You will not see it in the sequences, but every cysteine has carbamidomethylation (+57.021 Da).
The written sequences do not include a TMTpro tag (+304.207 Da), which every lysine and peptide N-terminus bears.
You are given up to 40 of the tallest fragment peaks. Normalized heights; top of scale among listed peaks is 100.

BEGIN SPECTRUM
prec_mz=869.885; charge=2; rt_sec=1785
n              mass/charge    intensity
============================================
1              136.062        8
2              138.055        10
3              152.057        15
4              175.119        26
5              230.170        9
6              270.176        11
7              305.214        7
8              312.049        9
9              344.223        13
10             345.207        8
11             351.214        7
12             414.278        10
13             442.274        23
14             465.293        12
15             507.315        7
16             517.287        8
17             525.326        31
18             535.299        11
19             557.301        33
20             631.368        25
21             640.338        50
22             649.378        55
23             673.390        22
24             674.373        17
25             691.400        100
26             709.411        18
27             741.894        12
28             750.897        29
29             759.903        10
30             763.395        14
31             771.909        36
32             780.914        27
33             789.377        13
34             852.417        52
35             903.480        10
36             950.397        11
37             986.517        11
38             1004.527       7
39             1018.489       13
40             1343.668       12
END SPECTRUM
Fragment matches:
175.119: y1
525.326: y4
789.377: y6
442.274: b1
557.301: b2
950.397: b5
507.315: y4-H2O
691.400: y6-H3PO4
903.480: y8-H3PO4
640.338: b3-H3PO4
852.417: b5-H3PO4
414.278: a1
351.214: PPR internal
305.214: whole tag
Best candidate: HDT(+79.97)PDPS(+79.97)PPRR
Match probability: 99%
Modified residues: phosphorylation on T3 and phosphorylation on S7 | Theoretical neutral mass: 1737.7562 Da | Protein match: BUD13 homolog (Bud13, Q8R149) | Species: Mus musculus | Observed mass: 1737.755 Da

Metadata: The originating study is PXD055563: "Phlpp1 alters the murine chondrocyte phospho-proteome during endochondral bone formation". Source species: Mus musculus. Conditions of this sample: material: chondrocytes; extract: phosphopeptide enriched (Fe-NTA); fraction: 10. The proteins underwent trypsin digestion. Spectra were acquired on Orbitrap Fusion Lumos.